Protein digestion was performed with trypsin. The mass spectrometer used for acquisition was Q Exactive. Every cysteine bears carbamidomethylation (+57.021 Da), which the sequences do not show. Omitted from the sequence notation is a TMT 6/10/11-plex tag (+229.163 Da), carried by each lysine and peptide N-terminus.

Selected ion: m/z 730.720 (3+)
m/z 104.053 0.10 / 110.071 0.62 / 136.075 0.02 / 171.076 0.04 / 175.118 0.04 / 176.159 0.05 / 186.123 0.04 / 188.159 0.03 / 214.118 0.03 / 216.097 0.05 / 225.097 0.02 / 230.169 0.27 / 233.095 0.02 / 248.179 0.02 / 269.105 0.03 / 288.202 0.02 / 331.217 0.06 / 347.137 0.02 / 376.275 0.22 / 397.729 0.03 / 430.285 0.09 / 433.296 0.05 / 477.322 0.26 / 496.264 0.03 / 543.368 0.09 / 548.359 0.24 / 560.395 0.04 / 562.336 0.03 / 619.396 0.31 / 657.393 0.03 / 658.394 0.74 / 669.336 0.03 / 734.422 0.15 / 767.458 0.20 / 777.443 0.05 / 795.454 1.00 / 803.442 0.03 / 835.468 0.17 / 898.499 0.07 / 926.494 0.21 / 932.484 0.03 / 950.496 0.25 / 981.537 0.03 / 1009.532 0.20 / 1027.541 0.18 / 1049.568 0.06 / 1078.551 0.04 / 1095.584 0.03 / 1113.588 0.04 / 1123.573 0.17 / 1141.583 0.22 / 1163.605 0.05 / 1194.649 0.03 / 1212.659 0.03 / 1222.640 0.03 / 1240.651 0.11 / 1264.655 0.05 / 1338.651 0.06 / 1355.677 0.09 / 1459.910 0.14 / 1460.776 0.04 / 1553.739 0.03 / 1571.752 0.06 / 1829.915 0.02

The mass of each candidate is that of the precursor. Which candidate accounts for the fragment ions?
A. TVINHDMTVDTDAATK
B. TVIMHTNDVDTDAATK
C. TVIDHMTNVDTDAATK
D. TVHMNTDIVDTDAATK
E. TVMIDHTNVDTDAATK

Which one? C, TVIDHMTNVDTDAATK. Matching the b and y ions to the spectrum gives 15 for A, 15 for B, 21 for C, 14 for D and 18 for E.

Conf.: 99%
Peaks accounted for: {"104.053": "immonium M", "110.071": "immonium H", "186.123": "int. NV-CO", "214.118": "int. NV", "216.097": "int. TN", "230.169": "intact tag", "233.095": "int. MT", "269.105": "int. HM", "331.217": "b1+", "347.137": "int. MTN", "376.275": "y1+", "430.285": "b2+", "477.322": "y2+", "543.368": "b3+", "548.359": "y3+", "619.396": "y4+", "658.394": "b4+", "669.336": "b10-H2O++", "734.422": "y5+", "767.458": "a5+", "777.443": "b5-H2O+", "795.454": "b5+", "835.468": "y6+", "898.499": "a6+", "926.494": "b6+", "932.484": "y7-H2O+", "950.496": "y7+", "1009.532": "b7-H2O+", "1027.541": "b7+", "1049.568": "y8+", "1113.588": "a8+", "1123.573": "b8-H2O+", "1141.583": "b8+", "1163.605": "y9+", "1212.659": "a9+", "1222.640": "b9-H2O+", "1240.651": "b9+", "1264.655": "y10+", "1338.651": "b10-NH3+", "1355.677": "b10+", "1553.739": "b12-H2O+", "1571.752": "b12+"}